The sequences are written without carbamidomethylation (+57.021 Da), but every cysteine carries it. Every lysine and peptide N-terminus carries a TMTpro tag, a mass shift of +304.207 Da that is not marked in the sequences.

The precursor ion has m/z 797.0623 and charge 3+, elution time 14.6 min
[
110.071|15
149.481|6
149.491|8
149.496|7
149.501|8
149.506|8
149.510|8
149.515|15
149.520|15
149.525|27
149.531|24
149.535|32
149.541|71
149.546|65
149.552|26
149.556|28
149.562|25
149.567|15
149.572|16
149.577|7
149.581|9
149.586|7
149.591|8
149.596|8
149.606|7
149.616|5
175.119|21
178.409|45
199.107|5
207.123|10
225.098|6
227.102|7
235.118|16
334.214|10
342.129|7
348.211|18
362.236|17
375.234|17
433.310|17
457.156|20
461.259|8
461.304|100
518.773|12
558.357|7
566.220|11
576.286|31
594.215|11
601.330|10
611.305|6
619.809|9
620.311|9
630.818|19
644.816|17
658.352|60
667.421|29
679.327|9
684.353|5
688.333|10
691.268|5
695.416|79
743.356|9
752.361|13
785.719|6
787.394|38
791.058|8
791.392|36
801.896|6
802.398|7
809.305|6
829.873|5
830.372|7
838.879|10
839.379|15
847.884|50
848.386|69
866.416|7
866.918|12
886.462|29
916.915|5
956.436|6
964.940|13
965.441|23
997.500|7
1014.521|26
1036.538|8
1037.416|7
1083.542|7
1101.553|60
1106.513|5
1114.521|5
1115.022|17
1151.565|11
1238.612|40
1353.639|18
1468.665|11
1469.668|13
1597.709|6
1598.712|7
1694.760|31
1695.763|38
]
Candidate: GVPHPEDDHSQVEGPESLR (0.99)
Modifications: only the fixed ones; Chemical formula: C95[13C]7H158N28[15N]2O36; Calculated mass: 2388.1631 Da; Mass error: +0.8 ppm; Explained intensity: 66%; Bonds covered: 16 of 18; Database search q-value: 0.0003; Protein's organism: Homo sapiens; Order not shown by the fragments: P15-E16, S17-L18
Assignments: b2 at 461.30; b4 at 695.42; y15++ isotope at 848.39; y6 at 658.35; y10 at 1101.55; y15++ at 847.88; y11 at 1238.61; y15 isotope at 1695.76; y7 at 787.39; parent-NH3+++ at 791.39; y15 at 1694.76; b8++ at 576.29; a4 at 667.42; y8 at 886.46; y9 at 1014.52; y17++ isotope at 965.44; y1 at 175.12; int(PEDD) at 457.16; y12 at 1353.64; b4++ at 348.21; a2 at 433.31; y3 at 375.23; b1 at 362.24; b9++ at 644.82; int(PH) at 235.12; Imm-H at 110.07; y15-NH3++ at 839.38; y13 isotope at 1469.67; b11++ at 752.36; y17++ at 964.94; b13++ isotope at 866.92; b7++ at 518.77; int(PEDDH) at 594.22; y13 at 1468.67; b8 at 1151.57; y15-H2O++ at 838.88; int(PH-CO) at 207.12; b10++ at 688.33; y5 at 601.33; y11++ isotope at 620.31; b11-H2O++ at 743.36; y11++ at 619.81; b10-H2O++ at 679.33; b6++ at 461.26; parent-H2O+++ at 791.06; b7 at 1036.54; int(PED) at 342.13; b13++ at 866.42; y14 isotope at 1598.71; y9-NH3 at 997.50; b3 at 558.36; int(PE) at 227.10; y10-H2O at 1083.54; b12++ isotope at 802.40; int(HS) at 225.10; y17-NH3++ at 956.44; b12++ at 801.90; y14 at 1597.71; int(PHPEDD) at 691.27; int(PE-CO) at 199.11

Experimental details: Sample organism: Homo sapiens. Conditions of this sample: strain: HCT116; material: cell lysate; extract: soluble fraction after 48-58 °C heat gradient; multiplexed treatments: water control, O-acetyl-ADP-ribose, ADP-ribose, nicotinamide, NAD, AMP (1 mM each). enzyme=trypsin. The instrument was Orbitrap Fusion Lumos, and the fragmentation method was HCD.